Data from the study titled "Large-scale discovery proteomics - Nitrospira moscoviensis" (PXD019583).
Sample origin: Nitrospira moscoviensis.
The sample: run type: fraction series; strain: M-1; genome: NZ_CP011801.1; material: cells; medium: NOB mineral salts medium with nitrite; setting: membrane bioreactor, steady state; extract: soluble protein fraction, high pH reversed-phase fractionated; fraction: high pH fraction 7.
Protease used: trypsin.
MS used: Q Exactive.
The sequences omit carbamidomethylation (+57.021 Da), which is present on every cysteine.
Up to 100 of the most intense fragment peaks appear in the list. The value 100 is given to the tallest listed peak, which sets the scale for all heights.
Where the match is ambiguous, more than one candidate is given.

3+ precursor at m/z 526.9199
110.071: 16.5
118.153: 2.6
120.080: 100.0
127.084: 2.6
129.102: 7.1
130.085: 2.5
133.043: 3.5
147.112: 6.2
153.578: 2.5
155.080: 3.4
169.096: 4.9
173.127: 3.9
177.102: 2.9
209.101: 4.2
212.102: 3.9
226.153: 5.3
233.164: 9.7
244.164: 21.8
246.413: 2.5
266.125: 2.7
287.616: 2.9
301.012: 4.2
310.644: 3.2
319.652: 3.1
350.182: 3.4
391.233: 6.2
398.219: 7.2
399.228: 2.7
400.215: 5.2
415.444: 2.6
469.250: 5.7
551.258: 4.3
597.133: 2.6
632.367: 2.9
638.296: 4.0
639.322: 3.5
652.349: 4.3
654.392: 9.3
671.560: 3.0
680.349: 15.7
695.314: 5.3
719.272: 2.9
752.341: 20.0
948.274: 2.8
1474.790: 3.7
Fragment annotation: 147.112: y1, 244.164: y2, 391.233: y3, 551.258: y4, 638.296: y5, 319.652: y5++, 695.314: y6, 752.341: y7, 398.219: b3, 469.250: b4, 680.349: b7, 129.102: y1-H2O, 130.085: y1-NH3, 226.153: y2-H2O, 310.644: y5-H2O++, 233.164: a2, 127.084: GP-CO internal, 155.080: GP internal, 209.101: HA internal, 212.102: GPG internal, 266.125: HAG internal, 110.071: imm. H, 120.080: imm. F, 133.043: imm. C(cam)
Top hit: FLHAGPGFGGSCFPK
Confidence in the match: 99%
Modified residues: only the fixed ones
Calculated mass: 1577.7449 Da
Matched intensity: 78%
Backbone bonds with an ion: 10 of 14
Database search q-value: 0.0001
Protein match: UDP-glucose 6-dehydrogenase (udg, A0A0K2GIT0)
Taxon: Nitrospira moscoviensis
Order not shown by the fragments: F1-H3, G5-G7